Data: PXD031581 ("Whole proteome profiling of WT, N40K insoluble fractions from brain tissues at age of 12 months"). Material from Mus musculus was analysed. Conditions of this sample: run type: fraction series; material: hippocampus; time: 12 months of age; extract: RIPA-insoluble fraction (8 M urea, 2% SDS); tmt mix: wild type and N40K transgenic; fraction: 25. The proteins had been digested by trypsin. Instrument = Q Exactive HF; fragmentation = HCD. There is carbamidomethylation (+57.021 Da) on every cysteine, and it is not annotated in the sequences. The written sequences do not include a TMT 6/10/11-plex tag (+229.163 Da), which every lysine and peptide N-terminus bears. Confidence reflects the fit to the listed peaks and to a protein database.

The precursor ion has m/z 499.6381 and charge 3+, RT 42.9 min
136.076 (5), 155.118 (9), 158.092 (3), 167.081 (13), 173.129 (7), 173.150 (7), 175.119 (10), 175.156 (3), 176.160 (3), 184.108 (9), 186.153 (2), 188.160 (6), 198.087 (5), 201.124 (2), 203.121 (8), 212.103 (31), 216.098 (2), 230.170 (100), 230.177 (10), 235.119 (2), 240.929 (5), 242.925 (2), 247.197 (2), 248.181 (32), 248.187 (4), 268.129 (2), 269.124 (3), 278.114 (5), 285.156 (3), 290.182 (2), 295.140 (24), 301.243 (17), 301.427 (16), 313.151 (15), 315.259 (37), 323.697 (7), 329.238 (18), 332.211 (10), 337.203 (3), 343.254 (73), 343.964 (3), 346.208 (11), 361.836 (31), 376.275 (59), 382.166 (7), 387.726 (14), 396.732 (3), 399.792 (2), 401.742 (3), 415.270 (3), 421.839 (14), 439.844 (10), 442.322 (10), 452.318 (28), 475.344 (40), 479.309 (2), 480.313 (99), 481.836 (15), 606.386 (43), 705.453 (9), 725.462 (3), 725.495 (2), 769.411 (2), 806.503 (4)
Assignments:
* 173.129 = int. TV-CO
* 184.108 = int. PN-CO
* 198.087 = int. NT-H2O
* 201.124 = int. TV
* 212.103 = int. PN
* 216.098 = int. NT
* 230.170 = whole tag
* 235.119 = int. HP
* 295.140 = int. PNT-H2O
* 313.151 = int. PNT
* 315.259 = a1
* 337.203 = b4-H2O(2+)
* 343.254 = b1
* 346.208 = b4(2+)
* 376.275 = y1
* 387.726 = b5-H2O(2+)
* 396.732 = b5(2+)
* 452.318 = a2
* 475.344 = y2
* 480.313 = b2
* 606.386 = y3
* 705.453 = y4
* 806.503 = y5
Proposed peptide: IHPNTVMVK [0.99]
Formula: C62[13C]8H119N15[15N]2O16S | Calculated monoisotopic mass: 1495.8951 Da | Backbone bonds with an ion: 7 of 8 | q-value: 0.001